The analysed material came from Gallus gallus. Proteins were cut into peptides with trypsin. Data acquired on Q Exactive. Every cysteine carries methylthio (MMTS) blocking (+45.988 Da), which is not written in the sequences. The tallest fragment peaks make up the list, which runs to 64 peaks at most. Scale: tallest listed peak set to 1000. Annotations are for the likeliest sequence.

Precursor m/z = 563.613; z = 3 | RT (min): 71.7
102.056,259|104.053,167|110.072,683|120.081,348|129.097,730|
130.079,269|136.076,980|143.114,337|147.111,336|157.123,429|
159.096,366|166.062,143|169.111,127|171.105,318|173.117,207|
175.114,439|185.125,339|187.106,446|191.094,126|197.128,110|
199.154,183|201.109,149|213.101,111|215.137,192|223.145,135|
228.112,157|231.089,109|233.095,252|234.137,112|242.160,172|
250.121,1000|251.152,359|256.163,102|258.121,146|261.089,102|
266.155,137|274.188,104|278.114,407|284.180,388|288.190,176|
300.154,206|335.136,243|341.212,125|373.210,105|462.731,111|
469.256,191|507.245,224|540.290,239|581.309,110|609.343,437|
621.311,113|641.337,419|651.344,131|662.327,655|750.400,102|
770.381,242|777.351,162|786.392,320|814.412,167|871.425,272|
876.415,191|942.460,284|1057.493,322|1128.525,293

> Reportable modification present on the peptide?
No modification to report.

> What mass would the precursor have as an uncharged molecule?
Computed: 1687.817 Da. Method: (m/z − 1.00728) × 3.

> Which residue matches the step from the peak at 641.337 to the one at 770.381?
With a residue mass of 129.043, glutamate (E) matches the gap of 129.044.

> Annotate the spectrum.
y1 +K at 147.111, y4 +GQH at 469.256, y5 +A at 540.290, y6 +T at 641.337, y7 +E at 770.381, y8 +T at 871.425, y9 +A at 942.460, y10 +D at 1057.493, y11 +A at 1128.525, y12++ +L at 621.311, b2 +NY at 278.114, b3 +G at 335.136, y9-H2O++ at 462.731, b2-NH3 at 261.089, a2 at 250.121, int. LAD at 300.154, immonium E at 102.056, immonium H at 110.072, immonium Y at 136.076

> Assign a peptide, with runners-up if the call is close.
NYGILADATETAGQHK
Probability: 99%

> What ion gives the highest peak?
The peak at m/z 250.121 is a2: the first 2 residues (NY), charge 1+, minus CO.

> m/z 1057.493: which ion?
Assignment for m/z 1057.493: y10, i.e. the last 10 residues (DATETAGQHK), charge 1+.